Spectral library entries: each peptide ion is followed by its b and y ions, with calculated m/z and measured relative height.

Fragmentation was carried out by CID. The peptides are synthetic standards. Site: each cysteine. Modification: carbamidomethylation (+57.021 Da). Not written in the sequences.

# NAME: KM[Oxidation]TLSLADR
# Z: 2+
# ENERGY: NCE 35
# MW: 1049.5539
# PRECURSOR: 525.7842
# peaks
175.119 -- 22 "y1"
276.138 -- 9 "b2"
281.153 -- 3 "y5²⁺"
289.154 -- 1 "b5²⁺"
290.146 -- 16 "y2"
361.183 -- 11 "y3"
377.185 -- 3 "b3"
381.215 -- 6 "b7²⁺"
438.728 -- 2 "b8²⁺"
461.737 -- 9 "y8²⁺"
474.267 -- 7 "y4"
490.269 -- 9 "b4"
561.299 -- 88 "y5"
577.301 -- 2 "b5"
674.383 -- 21 "y6"
690.385 -- 2 "b6"
761.423 -- 4 "b7"
775.431 -- 74 "y7"
876.450 -- 19 "b8"
922.466 -- 100 "y8"
//

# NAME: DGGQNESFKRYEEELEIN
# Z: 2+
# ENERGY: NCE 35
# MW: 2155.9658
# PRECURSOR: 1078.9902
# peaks
358.136 -- 1 "b4"
375.187 -- 1 "y3"
472.179 -- 1 "b5"
482.212 -- 1 "b9²⁺"
488.271 -- 1 "y4"
560.263 -- 1 "b10²⁺"
601.221 -- 2 "b6"
617.314 -- 1 "y5"
641.794 -- 1 "b11²⁺"
688.253 -- 1 "b7"
706.315 -- 2 "b12²⁺"
735.367 -- 1 "y11²⁺"
746.357 -- 1 "y6"
770.837 -- 2 "b13²⁺"
778.883 -- 1 "y12²⁺"
835.322 -- 14 "b8"
835.358 -- 14 "b14²⁺"
843.404 -- 1 "y13²⁺"
875.399 -- 1 "y7"
891.900 -- 15 "b15²⁺"
900.426 -- 2 "y14²⁺"
956.421 -- 36 "b16²⁺"
963.417 -- 2 "b9"
964.455 -- 3 "y15²⁺"
992.966 -- 1 "y16²⁺"
1012.963 -- 100 "b17²⁺"
1021.477 -- 44 "y17²⁺"
1038.463 -- 1 "y8"
1119.518 -- 4 "b10"
1194.564 -- 4 "y9"
1282.581 -- 3 "b11"
1322.659 -- 2 "y10"
1411.624 -- 7 "b12"
1469.727 -- 1 "y11"
1540.666 -- 6 "b13"
1556.759 -- 3 "y12"
1669.709 -- 4 "b14"
1685.802 -- 1 "y13"
1782.793 -- 2 "b15"
1799.845 -- 1 "y14"
1911.836 -- 1 "b16"
1984.925 -- 1 "y16"
//

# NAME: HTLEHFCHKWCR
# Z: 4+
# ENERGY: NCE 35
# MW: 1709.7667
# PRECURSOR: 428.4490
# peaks
120.061 -- 1 "b2²⁺"
168.078 -- 1 "y2²⁺"
175.119 -- 6 "y1"
206.771 -- 1 "b5³⁺"
217.113 -- 28 "y4³⁺"
239.114 -- 8 "b2"
241.124 -- 1 "b4²⁺"
261.118 -- 4 "y3²⁺"
309.653 -- 22 "b5²⁺"
325.166 -- 54 "y4²⁺"
335.150 -- 25 "y2"
352.198 -- 3 "b3"
354.824 -- 6 "b8³⁺"
365.165 -- 19 "y7³⁺"
383.188 -- 5 "b6²⁺"
393.695 -- 10 "y5²⁺"
397.522 -- 71 "b9³⁺"
410.852 -- 61 "y8³⁺"
453.866 -- 14 "y9³⁺"
459.549 -- 12 "b10³⁺"
463.203 -- 22 "b7²⁺"
473.710 -- 38 "y6²⁺"
481.241 -- 25 "b4"
491.561 -- 12 "y10³⁺"
512.892 -- 9 "b11³⁺"
521.229 -- 97 "y3"
531.732 -- 25 "b8²⁺"
547.245 -- 100 "y7²⁺"
595.780 -- 6 "b9²⁺"
615.774 -- 16 "y8²⁺"
618.299 -- 9 "b5"
649.324 -- 12 "y4"
680.295 -- 11 "y9²⁺"
688.819 -- 1 "b10²⁺"
736.837 -- 1 "y10²⁺"
765.368 -- 2 "b6"
786.383 -- 4 "y5"
787.361 -- 2 "y11²⁺"
925.398 -- 4 "b7"
946.413 -- 1 "y6"
1062.457 -- 1 "b8"
1093.482 -- 1 "y7"
//

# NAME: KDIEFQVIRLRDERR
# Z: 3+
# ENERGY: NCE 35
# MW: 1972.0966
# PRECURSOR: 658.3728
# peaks
230.635 -- 1 "y3²⁺"
244.129 -- 2 "b2"
288.148 -- 1 "y4²⁺"
331.220 -- 7 "y2"
357.213 -- 3 "b3"
366.199 -- 1 "y5²⁺"
381.195 -- 1 "b6²⁺"
422.741 -- 1 "y6²⁺"
460.263 -- 16 "y3"
486.256 -- 5 "b4"
487.271 -- 6 "b8²⁺"
500.792 -- 1 "y7²⁺"
557.334 -- 27 "y8²⁺"
565.322 -- 16 "b9²⁺"
575.290 -- 4 "y4"
670.897 -- 1 "y10²⁺"
699.914 -- 13 "b11²⁺"
731.391 -- 1 "y5"
744.431 -- 11 "y11²⁺"
757.428 -- 100 "b12²⁺"
761.383 -- 1 "b6"
808.953 -- 3 "y12²⁺"
821.949 -- 31 "b13²⁺"
844.475 -- 2 "y6"
860.451 -- 2 "b7"
900.000 -- 98 "b14²⁺"
923.008 -- 2 "y14²⁺"
973.535 -- 1 "b8"
1000.576 -- 1 "y7"
1113.660 -- 1 "y8"
1129.636 -- 1 "b9"
1212.728 -- 1 "y9"
1242.720 -- 1 "b10"
1340.787 -- 1 "y10"
1398.822 -- 1 "b11"
1513.849 -- 2 "b12"
1642.891 -- 1 "b13"
//

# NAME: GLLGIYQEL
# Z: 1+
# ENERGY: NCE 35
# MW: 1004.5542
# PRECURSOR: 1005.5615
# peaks
284.197 -- 1 "b3"
341.218 -- 3 "b4"
389.203 -- 3 "y3"
454.302 -- 13 "b5"
552.266 -- 25 "y4"
617.366 -- 25 "b6"
665.350 -- 3 "y5"
722.372 -- 11 "y6"
745.424 -- 33 "b7"
835.456 -- 32 "y7"
874.467 -- 100 "b8"
948.540 -- 1 "y8"
//

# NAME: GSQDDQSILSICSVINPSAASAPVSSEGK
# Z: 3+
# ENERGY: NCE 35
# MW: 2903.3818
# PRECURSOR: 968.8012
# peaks
333.177 -- 1 "y3"
352.185 -- 1 "y7²⁺"
387.703 -- 1 "y8²⁺"
388.146 -- 1 "b4"
420.209 -- 3 "y4"
431.219 -- 1 "y9²⁺"
502.256 -- 1 "y11²⁺"
503.173 -- 2 "b5"
507.241 -- 5 "y5"
545.772 -- 1 "y12²⁺"
594.299 -- 60 "y13²⁺"
606.309 -- 1 "y6"
631.232 -- 7 "b6"
651.320 -- 43 "y14²⁺"
703.362 -- 96 "y7"
707.862 -- 16 "y15²⁺"
718.264 -- 6 "b7"
757.396 -- 8 "y16²⁺"
774.399 -- 41 "y8"
800.912 -- 15 "y17²⁺"
831.348 -- 43 "b8"
861.431 -- 41 "y9"
880.928 -- 100 "y18²⁺"
932.468 -- 49 "y10"
937.470 -- 44 "y19²⁺"
944.432 -- 62 "b9"
980.986 -- 6 "y20²⁺"
1003.505 -- 22 "y11"
1031.464 -- 16 "b10"
1090.537 -- 5 "y12"
1094.070 -- 11 "y22²⁺"
1144.548 -- 32 "b11"
1187.590 -- 59 "y13"
1201.615 -- 5 "y24²⁺"
1259.129 -- 5 "y25²⁺"
1301.633 -- 75 "y14"
1304.579 -- 13 "b12"
1380.672 -- 1 "y27²⁺"
1391.611 -- 4 "b13"
1414.717 -- 10 "y15"
1490.679 -- 13 "b14"
1513.786 -- 1 "y16"
1600.818 -- 2 "y17"
1603.763 -- 24 "b15"
1717.806 -- 22 "b16"
1972.928 -- 1 "b19"
//

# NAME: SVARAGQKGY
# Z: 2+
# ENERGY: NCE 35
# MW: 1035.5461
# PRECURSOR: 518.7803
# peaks
182.081 -- 14 "y1"
187.108 -- 8 "b2"
239.103 -- 2 "y2"
243.145 -- 1 "b5²⁺"
258.145 -- 1 "b3"
312.161 -- 2 "y6²⁺"
367.198 -- 1 "y3"
390.212 -- 2 "y7²⁺"
414.246 -- 5 "b4"
425.730 -- 100 "y8²⁺"
428.243 -- 35 "b9²⁺"
475.264 -- 44 "y9²⁺"
485.283 -- 4 "b5"
495.256 -- 9 "y4"
542.305 -- 1 "b6"
552.278 -- 2 "y5"
623.315 -- 2 "y6"
670.363 -- 1 "b7"
779.416 -- 2 "y7"
798.458 -- 1 "b8"
850.453 -- 12 "y8"
855.480 -- 12 "b9"
949.521 -- 11 "y9"
//

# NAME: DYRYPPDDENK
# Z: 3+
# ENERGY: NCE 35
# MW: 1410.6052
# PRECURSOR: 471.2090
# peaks
147.113 -- 3 "y1"
218.103 -- 1 "b3²⁺"
253.116 -- 1 "y4²⁺"
261.156 -- 5 "y2"
279.098 -- 4 "b2"
299.635 -- 5 "b4²⁺"
348.161 -- 100 "b5²⁺"
359.156 -- 9 "y6²⁺"
390.198 -- 7 "y3"
396.687 -- 29 "b6²⁺"
407.682 -- 92 "y7²⁺"
435.199 -- 30 "b3"
454.201 -- 32 "b7²⁺"
489.214 -- 11 "y8²⁺"
505.225 -- 18 "y4"
511.714 -- 7 "b8²⁺"
567.265 -- 46 "y9²⁺"
576.236 -- 9 "b9²⁺"
598.262 -- 78 "b4"
620.252 -- 47 "y5"
633.257 -- 13 "b10²⁺"
648.796 -- 3 "y10²⁺"
695.315 -- 4 "b5"
717.305 -- 91 "y6"
792.367 -- 1 "b6"
814.358 -- 6 "y7"
907.394 -- 1 "b7"
977.421 -- 1 "y8"
1133.522 -- 1 "y9"
1151.464 -- 1 "b9"
//